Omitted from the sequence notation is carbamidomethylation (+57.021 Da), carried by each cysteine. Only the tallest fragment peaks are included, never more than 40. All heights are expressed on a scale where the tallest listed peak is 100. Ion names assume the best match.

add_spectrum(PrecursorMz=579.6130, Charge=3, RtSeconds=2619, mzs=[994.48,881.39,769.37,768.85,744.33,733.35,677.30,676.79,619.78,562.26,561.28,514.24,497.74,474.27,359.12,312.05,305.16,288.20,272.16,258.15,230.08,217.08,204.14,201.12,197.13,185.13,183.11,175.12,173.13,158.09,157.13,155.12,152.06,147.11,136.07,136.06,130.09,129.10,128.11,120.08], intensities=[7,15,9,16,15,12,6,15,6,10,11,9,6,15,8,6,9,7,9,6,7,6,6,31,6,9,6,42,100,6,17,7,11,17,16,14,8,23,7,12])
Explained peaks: y1 = 175.12 | y4 = 514.24 | y6 = 744.33 | y7 = 881.39 | y8 = 994.48 | y8²⁺ = 497.74 | y9²⁺ = 562.26 | y10²⁺ = 619.78 | y11²⁺ = 676.79 | y12²⁺ = 733.35 | y13²⁺ = 768.85 | b2 = 201.12 | b3 = 272.16 | y1-NH3 = 158.09 | b2-H2O = 183.11 | a2 = 173.13 | AI-CO internal = 157.13 | AI internal = 185.13 | ND internal = 230.08 | NDE internal = 359.12
Best match: TVAINDELHTEHSDR
Estimated probability: 99%
Calculated monoisotopic mass: 1735.8125 Da
Precursor mass error: +2.7 ppm
Explained intensity: 63%
Cleavages seen: 10 of 14
Protein: NADPH--cytochrome P450 reductase (emb-8, Q09590)
Species: Caenorhabditis elegans
Order not shown by the fragments: T1-V2, T10-E11, H12-D14

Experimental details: The study covers Caenorhabditis elegans and Homo sapiens. The proteins underwent trypsin digestion. Spectra from Q Exactive HF, fragmentation method HCD.